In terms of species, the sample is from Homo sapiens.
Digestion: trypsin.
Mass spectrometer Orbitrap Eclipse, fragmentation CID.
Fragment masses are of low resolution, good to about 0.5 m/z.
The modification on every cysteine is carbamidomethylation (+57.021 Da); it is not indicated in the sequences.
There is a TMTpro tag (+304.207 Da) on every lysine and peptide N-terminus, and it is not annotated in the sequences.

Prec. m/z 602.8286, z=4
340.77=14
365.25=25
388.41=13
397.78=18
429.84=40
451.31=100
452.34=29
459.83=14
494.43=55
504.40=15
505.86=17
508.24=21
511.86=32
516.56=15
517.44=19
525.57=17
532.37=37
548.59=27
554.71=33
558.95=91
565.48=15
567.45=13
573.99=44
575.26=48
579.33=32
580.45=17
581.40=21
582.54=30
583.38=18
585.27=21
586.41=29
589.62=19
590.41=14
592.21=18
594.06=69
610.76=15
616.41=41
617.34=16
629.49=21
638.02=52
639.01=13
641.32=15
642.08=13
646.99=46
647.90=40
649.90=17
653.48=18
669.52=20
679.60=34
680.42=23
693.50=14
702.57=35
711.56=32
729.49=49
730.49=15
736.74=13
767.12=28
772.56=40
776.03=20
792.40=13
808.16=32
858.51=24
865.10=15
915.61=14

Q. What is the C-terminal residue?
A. The residue is lysine (K).

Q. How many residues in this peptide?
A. Its length is 16 residues.

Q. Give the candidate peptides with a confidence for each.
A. TPIIEEEQNNAANTQK
Estimated probability: 0.99
Lower-ranked matches: nothing close

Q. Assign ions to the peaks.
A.
mz,ion
451.31,y1
579.33,y2
646.99,y9++
711.56,y10++
776.03,y11++
616.41,b3
729.49,b4
858.51,b5
772.56,b11++
808.16,b12++
865.10,b13++
915.61,b14++
452.34,y1 isotope
617.34,b3 isotope
730.49,b4 isotope

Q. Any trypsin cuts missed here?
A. The peptide contains none.

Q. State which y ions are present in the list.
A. y1, y2, y9, y10 and y11.

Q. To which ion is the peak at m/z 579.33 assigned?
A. m/z 579.33 represents y2, namely the last 2 residues (QK), charge 1+.

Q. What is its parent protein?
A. Oxidation resistance protein 1 (OXR1, Q8N573), residues 45 to 60.